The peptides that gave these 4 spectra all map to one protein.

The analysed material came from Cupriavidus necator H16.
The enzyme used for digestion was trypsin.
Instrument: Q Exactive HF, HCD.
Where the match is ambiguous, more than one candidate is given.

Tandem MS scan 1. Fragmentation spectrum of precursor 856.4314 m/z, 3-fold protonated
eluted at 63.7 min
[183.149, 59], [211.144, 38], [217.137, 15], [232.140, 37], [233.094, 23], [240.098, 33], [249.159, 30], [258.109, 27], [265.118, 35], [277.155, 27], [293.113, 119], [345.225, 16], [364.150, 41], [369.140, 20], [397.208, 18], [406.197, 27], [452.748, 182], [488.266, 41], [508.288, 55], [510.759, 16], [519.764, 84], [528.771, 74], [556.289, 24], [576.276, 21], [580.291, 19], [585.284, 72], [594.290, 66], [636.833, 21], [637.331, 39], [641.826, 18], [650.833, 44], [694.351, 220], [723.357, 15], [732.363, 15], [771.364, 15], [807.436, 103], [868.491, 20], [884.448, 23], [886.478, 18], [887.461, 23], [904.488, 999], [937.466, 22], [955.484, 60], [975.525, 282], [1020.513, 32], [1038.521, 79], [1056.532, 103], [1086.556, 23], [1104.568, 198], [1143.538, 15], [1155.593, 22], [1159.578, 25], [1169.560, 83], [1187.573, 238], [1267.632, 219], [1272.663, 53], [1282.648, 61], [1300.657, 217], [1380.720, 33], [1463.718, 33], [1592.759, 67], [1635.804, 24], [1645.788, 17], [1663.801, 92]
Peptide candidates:
  EQEIDRIATMIYEAPLGEYIGR	firm, 99%
Labelled peaks:
  232.140 y2
  345.225 y3
  508.288 y4
  637.331 y5
  694.351 y6
  807.436 y7
  904.488 y8
  452.748 y8++
  975.525 y9
  488.266 y9++
  1104.568 y10
  1267.632 y11
  1380.720 y12
  1155.593 y20++
  258.109 b2
  771.364 b6
  884.448 b7
  955.484 b8
  1056.532 b9
  528.771 b9++
  1187.573 b10
  594.290 b10++
  1300.657 b11
  650.833 b11++
  1463.718 b12
  732.363 b12++
  1592.759 b13
  1663.801 b14
  937.466 b16++
  886.478 y8-H2O
  887.461 y8-NH3
  1086.556 y10-H2O
  240.098 b2-H2O
  369.140 b3-H2O
  1038.521 b9-H2O
  519.764 b9-H2O++
  1169.560 b10-H2O
  585.284 b10-H2O++
  1282.648 b11-H2O
  641.826 b11-H2O++
  723.357 b12-H2O++
  1645.788 b14-H2O
  1159.578 b20-H2O++
  1272.663 a11
  1635.804 a14
  183.149 internal PL-CO
  211.144 internal PL
  233.094 internal TM
  249.159 internal IY-CO
  265.118 internal YE-CO
  277.155 internal IY
  293.113 internal YE
  364.150 internal YEA
  397.208 internal PLGE
  406.197 internal IYE

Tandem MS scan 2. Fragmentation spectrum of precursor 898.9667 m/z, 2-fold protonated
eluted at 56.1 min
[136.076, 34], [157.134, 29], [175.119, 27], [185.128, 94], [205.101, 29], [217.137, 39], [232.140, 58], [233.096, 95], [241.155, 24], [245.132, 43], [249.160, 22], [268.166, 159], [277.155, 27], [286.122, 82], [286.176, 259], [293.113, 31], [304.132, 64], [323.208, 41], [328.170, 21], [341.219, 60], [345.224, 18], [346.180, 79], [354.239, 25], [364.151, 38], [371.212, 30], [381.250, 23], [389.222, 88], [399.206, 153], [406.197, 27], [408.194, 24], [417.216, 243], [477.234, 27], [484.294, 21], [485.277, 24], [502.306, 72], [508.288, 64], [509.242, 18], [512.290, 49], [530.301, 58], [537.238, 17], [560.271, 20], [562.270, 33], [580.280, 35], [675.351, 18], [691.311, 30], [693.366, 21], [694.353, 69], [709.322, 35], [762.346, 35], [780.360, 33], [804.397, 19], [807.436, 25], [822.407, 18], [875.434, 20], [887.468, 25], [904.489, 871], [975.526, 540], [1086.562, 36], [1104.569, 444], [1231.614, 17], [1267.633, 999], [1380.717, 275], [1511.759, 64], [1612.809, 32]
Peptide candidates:
  IATMIYEAPLGEYIGR	firm, 99%
Labelled peaks:
  175.119 y1
  232.140 y2
  345.224 y3
  508.288 y4
  694.353 y6
  807.436 y7
  904.489 y8
  975.526 y9
  1104.569 y10
  1267.633 y11
  1380.717 y12
  1511.759 y13
  1612.809 y14
  185.128 b2
  286.176 b3
  417.216 b4
  530.301 b5
  693.366 b6
  822.407 b7
  887.468 y8-NH3
  1086.562 y10-H2O
  268.166 b3-H2O
  399.206 b4-H2O
  512.290 b5-H2O
  675.351 b6-H2O
  804.397 b7-H2O
  875.434 b8-H2O
  157.134 a2
  389.222 a4
  502.306 a5
  205.101 internal TM-CO
  217.137 internal MI-CO
  233.096 internal TM
  245.132 internal MI
  249.160 internal IY-CO
  277.155 internal IY
  286.122 internal ATM-H2O
  293.113 internal YE
  304.132 internal ATM
  328.170 internal TMI-H2O
  346.180 internal TMI
  364.151 internal YEA
  406.197 internal IYE
  408.194 internal MIY
  477.234 internal IYEA
  509.242 internal TMIY
  537.238 internal MIYE
  560.271 internal PLGEY
  136.076 imm. Y

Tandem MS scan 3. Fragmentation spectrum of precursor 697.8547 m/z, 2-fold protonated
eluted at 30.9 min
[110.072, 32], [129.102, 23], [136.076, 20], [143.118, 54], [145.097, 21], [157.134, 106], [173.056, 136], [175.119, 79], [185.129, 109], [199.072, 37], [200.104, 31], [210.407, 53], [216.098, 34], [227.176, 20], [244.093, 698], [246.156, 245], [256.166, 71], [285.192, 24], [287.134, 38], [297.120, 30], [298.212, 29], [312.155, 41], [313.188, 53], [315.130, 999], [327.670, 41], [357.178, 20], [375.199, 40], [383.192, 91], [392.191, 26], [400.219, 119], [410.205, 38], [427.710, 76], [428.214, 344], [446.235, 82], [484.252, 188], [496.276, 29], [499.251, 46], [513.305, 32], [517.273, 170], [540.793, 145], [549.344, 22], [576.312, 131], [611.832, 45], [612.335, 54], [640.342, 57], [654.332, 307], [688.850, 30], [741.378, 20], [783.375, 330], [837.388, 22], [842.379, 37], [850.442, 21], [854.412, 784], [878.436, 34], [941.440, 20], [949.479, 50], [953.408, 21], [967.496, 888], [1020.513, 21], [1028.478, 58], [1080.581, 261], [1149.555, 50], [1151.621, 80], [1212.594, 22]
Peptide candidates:
  DGAAILAEHAAEAR	firm, 99%
Labelled peaks:
  175.119 y1
  246.156 y2
  375.199 y3
  446.235 y4
  517.273 y5
  654.332 y6
  783.375 y7
  392.191 y7++
  854.412 y8
  427.710 y8++
  967.496 y9
  484.252 y9++
  1080.581 y10
  540.793 y10++
  1151.621 y11
  576.312 y11++
  611.832 y12++
  640.342 y13++
  173.056 b2
  244.093 b3
  315.130 b4
  428.214 b5
  612.335 b7
  741.378 b8
  878.436 b9
  949.479 b10
  1020.513 b11
  1149.555 b12
  837.388 y8-NH3
  297.120 b4-H2O
  410.205 b5-H2O
  216.098 a3
  287.134 a4
  400.219 a5
  850.442 a9
  688.850 prec-H2O++
  157.134 internal AI-CO
  185.129 internal AI
  200.104 internal GAA
  227.176 internal IL
  256.166 internal AAI
  298.212 internal AIL
  313.188 internal GAAI
  110.072 imm. H

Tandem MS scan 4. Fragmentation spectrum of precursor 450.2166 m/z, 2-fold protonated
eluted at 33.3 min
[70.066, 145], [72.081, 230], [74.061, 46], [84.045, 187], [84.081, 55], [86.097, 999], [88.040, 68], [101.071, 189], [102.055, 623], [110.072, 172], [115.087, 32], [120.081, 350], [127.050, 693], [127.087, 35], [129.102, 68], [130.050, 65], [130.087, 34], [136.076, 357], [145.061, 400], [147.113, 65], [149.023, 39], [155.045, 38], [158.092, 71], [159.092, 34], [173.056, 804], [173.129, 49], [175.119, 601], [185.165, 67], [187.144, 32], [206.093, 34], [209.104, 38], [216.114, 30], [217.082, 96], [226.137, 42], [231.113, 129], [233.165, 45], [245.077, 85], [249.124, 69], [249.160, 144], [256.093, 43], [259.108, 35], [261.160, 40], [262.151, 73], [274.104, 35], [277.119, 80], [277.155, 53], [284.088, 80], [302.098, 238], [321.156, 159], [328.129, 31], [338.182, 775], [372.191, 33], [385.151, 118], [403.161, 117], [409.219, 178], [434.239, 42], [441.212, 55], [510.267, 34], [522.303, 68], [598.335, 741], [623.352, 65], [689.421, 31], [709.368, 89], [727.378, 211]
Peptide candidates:
  GDEFLYR	good, 90%
Labelled peaks:
  175.119 y1
  338.182 y2
  598.335 y4
  727.378 y5
  173.056 b2
  302.098 b3
  158.092 y1-NH3
  321.156 y2-NH3
  434.239 y3-NH3
  709.368 y5-H2O
  155.045 b2-H2O
  284.088 b3-H2O
  145.061 a2
  274.104 a3
  441.212 prec-H2O++
  217.082 internal DE-CO
  233.165 internal FL-CO
  245.077 internal DE
  249.124 internal EF-CO
  249.160 internal LY-CO
  259.108 internal EF-H2O
  261.160 internal FL
  277.119 internal EF
  277.155 internal LY
  84.045 imm. E-H2O
  86.097 imm. L/I
  88.040 imm. D
  102.055 imm. E
  120.081 imm. F
  136.076 imm. Y

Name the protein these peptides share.
Cyclic nucleotide-binding domain-containing protein (hoxI, Q79IN9).

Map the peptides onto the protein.
EQEIDRIATMIYEAPLGEYIGR (3-24), IATMIYEAPLGEYIGR (9-24), DGAAILAEHAAEAR (25-38), GDEFLYR (42-48).

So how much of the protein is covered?
Residues covered: 43; residues in the protein: 167; coverage: 26%.